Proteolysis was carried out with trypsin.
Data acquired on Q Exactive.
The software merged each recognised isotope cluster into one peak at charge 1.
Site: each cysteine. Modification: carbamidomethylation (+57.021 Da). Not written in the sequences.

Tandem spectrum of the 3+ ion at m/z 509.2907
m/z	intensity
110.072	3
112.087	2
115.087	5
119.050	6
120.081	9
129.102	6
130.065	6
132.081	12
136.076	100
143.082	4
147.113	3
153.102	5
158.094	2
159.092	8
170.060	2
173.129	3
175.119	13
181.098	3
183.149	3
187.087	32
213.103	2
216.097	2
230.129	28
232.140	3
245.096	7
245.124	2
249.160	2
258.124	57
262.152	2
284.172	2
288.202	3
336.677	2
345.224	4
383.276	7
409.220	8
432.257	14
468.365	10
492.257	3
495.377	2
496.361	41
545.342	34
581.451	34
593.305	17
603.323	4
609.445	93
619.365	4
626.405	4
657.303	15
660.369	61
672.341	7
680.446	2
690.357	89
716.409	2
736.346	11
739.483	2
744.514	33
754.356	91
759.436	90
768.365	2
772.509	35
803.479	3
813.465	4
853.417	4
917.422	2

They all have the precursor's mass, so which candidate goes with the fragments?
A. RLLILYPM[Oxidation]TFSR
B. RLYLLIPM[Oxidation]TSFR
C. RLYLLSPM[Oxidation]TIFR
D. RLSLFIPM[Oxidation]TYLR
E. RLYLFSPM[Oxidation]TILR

A; RLLILYPM[Oxidation]TFSR.

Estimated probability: 99%
Labelled peaks: imm(R-NH3) at 112.09, imm(F) at 120.08, imm(Y) at 136.08, y(1)-NH3 at 158.09, y(1) at 175.12, internal PM[Oxidation] at 245.10, y(2)-NH3 at 245.12, y(2) at 262.15, b(3) at 383.28, y(3) at 409.22, a(4) at 468.37, y(4)-H2O at 492.26, b(4) at 496.36, a(5) at 581.45, y(5)-CH4SO at 593.31, b(5) at 609.45, y(5) at 657.30, y(6)-CH4SO at 690.36, y(6)-H2O at 736.35, a(6) at 744.51, y(6) at 754.36, b(6) at 772.51, y(7)-CH4SO at 853.42, y(7) at 917.42